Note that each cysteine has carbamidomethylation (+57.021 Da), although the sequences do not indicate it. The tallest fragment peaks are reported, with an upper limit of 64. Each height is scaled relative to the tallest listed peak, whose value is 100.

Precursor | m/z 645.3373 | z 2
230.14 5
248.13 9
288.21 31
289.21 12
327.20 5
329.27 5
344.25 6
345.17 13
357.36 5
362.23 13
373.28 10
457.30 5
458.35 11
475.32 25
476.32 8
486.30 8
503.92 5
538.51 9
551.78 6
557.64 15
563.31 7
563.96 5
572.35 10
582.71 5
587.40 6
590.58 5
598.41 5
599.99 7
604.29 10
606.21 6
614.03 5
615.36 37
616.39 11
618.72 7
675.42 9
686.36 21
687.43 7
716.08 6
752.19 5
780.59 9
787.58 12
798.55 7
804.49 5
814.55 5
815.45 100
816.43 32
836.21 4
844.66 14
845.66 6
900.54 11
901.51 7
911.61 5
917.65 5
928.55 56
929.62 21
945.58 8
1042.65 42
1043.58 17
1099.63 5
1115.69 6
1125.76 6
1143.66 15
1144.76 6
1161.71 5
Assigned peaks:
ion	m/z
b7	815.45
b8	928.55
b9	1042.65
b5	615.36
b7 13C	816.43
y4	475.32
b6	686.36
b8 13C	929.62
b9 13C	1043.58
b10	1143.66
a3 or y3-17	345.17
y3	362.23
a4 or y4-17	458.35
y8-17 or a8	900.54
b5 13C	616.39
b10^2	572.35
y5	604.29
b3	373.28
y2	248.13
y6	675.42
b4	486.30
y4 13C	476.32
b7-17	798.55
b6 13C	687.43
b10 13C	1144.76
y3-18	344.25
b5-17	598.41
y2-18	230.14
y4-18	457.30
y7	804.49
b8-17	911.61
y8	917.65
Possible peptides:
1. RSEIEAEINTK (near certain, 99%)
Monoisotopic mass: 1288.6623 Da
Explained intensity: 69%
Cleavages seen: 8 of 10
Order taken from the database: R1-E3

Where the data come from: The study's record names Mesomycoplasma hyopneumoniae 232 and Mycoplasma feriruminatoris. Enzymatic digestion was performed using trypsin. The instrument was LTQ Orbitrap Velos, and the fragmentation method was CID. MS2 resolution: low (0.5 m/z tolerance).